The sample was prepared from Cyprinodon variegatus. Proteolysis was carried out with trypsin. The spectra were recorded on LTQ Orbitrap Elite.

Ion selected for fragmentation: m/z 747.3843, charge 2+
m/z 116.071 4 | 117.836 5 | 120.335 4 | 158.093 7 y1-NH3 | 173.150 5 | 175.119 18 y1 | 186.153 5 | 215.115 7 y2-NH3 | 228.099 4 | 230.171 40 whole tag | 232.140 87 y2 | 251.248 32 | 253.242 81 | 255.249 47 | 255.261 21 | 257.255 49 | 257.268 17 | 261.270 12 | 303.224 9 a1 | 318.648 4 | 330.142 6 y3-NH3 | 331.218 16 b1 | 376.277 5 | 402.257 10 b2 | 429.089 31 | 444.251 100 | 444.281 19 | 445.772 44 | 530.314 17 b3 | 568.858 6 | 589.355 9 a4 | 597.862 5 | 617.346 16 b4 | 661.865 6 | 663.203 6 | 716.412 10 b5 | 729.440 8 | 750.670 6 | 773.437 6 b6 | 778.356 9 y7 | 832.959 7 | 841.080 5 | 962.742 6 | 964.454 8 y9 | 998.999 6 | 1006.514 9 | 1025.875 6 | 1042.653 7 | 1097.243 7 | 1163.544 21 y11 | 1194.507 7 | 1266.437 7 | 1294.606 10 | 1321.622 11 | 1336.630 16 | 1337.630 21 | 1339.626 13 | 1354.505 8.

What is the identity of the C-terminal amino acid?
Arginine, i.e. R.

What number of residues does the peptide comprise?
A total of 12 residues.

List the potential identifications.
[+229.1629]-TAQSVGC[+57.0215]TIDGR (0.99)

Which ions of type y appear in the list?
y1, y2, y7, y9 and y11.

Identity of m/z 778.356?
The ion observed at m/z 778.356 is y7. It represents the last 7 residues (GCTIDGR), charge 1+.

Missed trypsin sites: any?
None.